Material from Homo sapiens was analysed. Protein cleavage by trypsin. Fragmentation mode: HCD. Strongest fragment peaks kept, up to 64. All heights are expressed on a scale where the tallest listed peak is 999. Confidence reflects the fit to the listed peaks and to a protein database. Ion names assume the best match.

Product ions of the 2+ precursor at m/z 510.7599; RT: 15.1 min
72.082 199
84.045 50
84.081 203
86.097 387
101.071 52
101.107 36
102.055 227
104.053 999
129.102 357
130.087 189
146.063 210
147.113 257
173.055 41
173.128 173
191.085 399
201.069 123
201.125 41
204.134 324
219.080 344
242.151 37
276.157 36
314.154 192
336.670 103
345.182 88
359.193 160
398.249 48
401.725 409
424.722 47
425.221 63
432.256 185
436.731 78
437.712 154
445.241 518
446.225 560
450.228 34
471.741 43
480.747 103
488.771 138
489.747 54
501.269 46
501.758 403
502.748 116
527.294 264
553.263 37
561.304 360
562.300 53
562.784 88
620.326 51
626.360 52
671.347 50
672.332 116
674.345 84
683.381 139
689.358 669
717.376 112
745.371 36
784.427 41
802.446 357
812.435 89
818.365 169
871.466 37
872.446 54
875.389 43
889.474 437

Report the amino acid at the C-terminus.
K, that is, lysine.

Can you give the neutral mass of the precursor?
The m/z less the proton mass (1.00728), all multiplied by 2, is 1019.505 Da.

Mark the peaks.
147.11 y1 +K; 276.16 y2 +E; 432.26 y3 +R; 561.30 y4 +E; 689.36 y5 +Q; 345.18 y5++; 802.45 y6 +L; 401.73 y6++; 889.47 y7 +S; 445.24 y7++; 219.08 b2 +MS; 745.37 b6; 437.71 b7++ +E; 129.10 y1-H2O; 130.09 y1-NH3; 671.35 y5-H2O; 672.33 y5-NH3; 336.67 y5-NH3++; 784.43 y6-H2O; 871.47 y7-H2O; 872.45 y7-NH3; 436.73 y7-NH3++; 201.07 b2-H2O; 314.15 b3-H2O; 191.09 a2; 717.38 a6; 501.76 parent-H2O++; 173.13 int. SL-CO; 201.13 int. SL; 242.15 int. LQ; 527.29 int. LQER; 84.05 imm E-H2O; 84.08 imm K-NH3; 86.10 imm L/I; 101.07 imm Q; 101.11 imm K; 102.06 imm E; 104.05 imm M

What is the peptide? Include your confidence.
MSLQEREK
Confidence in the match: confident, 99%

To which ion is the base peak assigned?
mz=104.053; ion=imm M; description=the immonium ion of methionine